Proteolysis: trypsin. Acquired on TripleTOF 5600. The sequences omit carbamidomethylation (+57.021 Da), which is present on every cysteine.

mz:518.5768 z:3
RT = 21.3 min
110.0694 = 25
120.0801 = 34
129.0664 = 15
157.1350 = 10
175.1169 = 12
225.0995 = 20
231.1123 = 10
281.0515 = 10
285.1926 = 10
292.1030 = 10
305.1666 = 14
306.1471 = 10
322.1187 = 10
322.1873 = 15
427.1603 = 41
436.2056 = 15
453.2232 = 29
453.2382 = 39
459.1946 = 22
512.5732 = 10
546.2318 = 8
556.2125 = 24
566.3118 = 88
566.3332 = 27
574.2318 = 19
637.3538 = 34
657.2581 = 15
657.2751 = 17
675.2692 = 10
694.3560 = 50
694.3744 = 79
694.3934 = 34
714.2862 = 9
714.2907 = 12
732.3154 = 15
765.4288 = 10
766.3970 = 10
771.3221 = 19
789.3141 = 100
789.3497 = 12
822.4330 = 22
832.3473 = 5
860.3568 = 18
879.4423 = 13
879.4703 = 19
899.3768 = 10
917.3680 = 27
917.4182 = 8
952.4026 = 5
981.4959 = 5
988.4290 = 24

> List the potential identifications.
HSDSFTGGAGAIMFR (prob. 99%)

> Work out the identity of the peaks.
175.12 y1; 322.19 y2; 453.22 y3; 566.31 y4; 637.35 y5; 694.37 y6; 822.43 y8; 879.44 y9; 225.10 b2; 427.16 b4; 574.23 b5; 675.27 b6; 789.31 b8; 860.36 b9; 917.37 b10; 459.19 b10²⁺; 988.43 b11; 305.17 y2-NH3; 436.21 y3-NH3; 322.12 b3-H2O; 556.21 b5-H2O; 657.26 b6-H2O; 714.29 b7-H2O; 899.38 b10-H2O; 546.23 a5; 512.57 parent-H2O³⁺; 129.07 internal GA; 306.15 internal FTG; 110.07 immonium H; 120.08 immonium F

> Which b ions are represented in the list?
b2, b4, b5, b6, b8, b9, b10 and b11.